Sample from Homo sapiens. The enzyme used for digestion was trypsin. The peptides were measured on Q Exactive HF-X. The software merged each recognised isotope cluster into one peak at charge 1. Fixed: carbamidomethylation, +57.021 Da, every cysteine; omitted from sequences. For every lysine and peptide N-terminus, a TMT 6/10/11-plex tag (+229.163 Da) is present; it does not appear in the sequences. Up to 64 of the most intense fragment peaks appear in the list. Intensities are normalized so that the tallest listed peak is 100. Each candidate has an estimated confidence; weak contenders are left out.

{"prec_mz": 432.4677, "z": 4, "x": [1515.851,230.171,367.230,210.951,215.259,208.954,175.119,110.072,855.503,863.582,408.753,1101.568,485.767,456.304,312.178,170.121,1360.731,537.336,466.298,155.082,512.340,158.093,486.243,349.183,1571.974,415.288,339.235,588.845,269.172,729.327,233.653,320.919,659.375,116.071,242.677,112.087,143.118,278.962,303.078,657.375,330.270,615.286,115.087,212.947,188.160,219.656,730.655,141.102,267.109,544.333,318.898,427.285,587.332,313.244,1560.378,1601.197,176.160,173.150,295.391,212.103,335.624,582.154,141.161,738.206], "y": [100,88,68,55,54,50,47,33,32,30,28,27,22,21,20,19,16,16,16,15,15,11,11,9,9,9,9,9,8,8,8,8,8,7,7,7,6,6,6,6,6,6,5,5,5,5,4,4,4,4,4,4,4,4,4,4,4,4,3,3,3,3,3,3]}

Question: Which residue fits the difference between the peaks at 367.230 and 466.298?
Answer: Observed difference: 99.068. Matching residue: valine (V). Residue mass: 99.068.

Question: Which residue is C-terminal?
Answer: Arginine, written R.

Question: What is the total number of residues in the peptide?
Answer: Residues: 13.

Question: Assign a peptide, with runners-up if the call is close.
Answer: HVAVTNM(ox)NEHSSR
Confidence: 99%
Lower-ranked matches: none found

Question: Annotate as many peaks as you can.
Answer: 230.171 -> intact tag | 367.230 -> b1 | 175.119 -> y1 | 110.072 -> immonium H | 537.336 -> b3 | 466.298 -> b2 | 158.093 -> y1-NH3 | 486.243 -> y4 | 349.183 -> y3 | 339.235 -> a1 | 269.172 -> b3++ | 729.327 -> y6 | 233.653 -> b2++ | 112.087 -> immonium R-NH3 | 615.286 -> y5

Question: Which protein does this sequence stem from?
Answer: Kinesin-1 heavy chain (KIF5B, P33176), residues 191 to 203 (not unique: other genes encoding it, 2).